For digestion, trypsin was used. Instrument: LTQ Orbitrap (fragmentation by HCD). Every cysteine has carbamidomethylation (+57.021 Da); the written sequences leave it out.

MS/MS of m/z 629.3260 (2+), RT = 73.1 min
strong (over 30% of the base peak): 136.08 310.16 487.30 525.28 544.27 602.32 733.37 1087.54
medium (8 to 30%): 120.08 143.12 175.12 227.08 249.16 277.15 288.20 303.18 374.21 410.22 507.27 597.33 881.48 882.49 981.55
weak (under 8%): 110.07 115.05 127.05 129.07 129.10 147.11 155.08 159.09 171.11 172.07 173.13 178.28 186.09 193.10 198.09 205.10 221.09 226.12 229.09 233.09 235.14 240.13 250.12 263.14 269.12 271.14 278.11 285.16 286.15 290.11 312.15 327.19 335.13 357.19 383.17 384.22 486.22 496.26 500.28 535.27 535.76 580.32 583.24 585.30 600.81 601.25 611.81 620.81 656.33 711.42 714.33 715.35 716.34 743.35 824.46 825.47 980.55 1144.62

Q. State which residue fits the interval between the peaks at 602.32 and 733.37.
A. Spacing 131.05 -> methionine (M), residue mass 131.04.

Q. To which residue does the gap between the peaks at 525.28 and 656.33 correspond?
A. The match is methionine (M): gap 131.05, residue mass 131.04.

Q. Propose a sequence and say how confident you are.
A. GLK[+226.0776]MDLAQR (fairly high)

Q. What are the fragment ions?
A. 143.12 (a(2)) | 171.11 (b(2)) | 175.12 (y(1)) | 286.15 (y(2)-NH3) | 303.18 (y(2)) | 357.19 (y(3)-NH3) | 374.21 (y(3)) | 486.22 (internal-K[+226.0776]M) | 487.30 (y(4)) | 507.27 (b(3)-H2O) | 525.28 (b(3)) | 535.27 (y(7)-H2O++) | 535.76 (y(7)-NH3++) | 544.27 (y(7)++) | 585.30 (y(5)-NH3) | 600.81 (y(8)++) | 601.25 (internal-K[+226.0776]MD) | 602.32 (y(5)) | 620.81 (precursor-NH3++) | 656.33 (b(4)) | 714.33 (internal-LK[+226.0776]MD) | 715.35 (y(6)-H2O) | 716.34 (y(6)-NH3) | 733.37 (y(6)) | 1087.54 (y(7))

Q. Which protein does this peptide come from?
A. Heterogeneous nuclear ribonucleoprotein U-like protein 2 (Hnrnpul2, Q00PI9), residues 24 to 32; number of other genes with the same peptide: 1.

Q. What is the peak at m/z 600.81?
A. The signal at m/z 600.81 corresponds to y(8)++, namely the last 8 residues (LKMDLAQR), charge 2+.

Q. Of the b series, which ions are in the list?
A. b2, b3 and b4.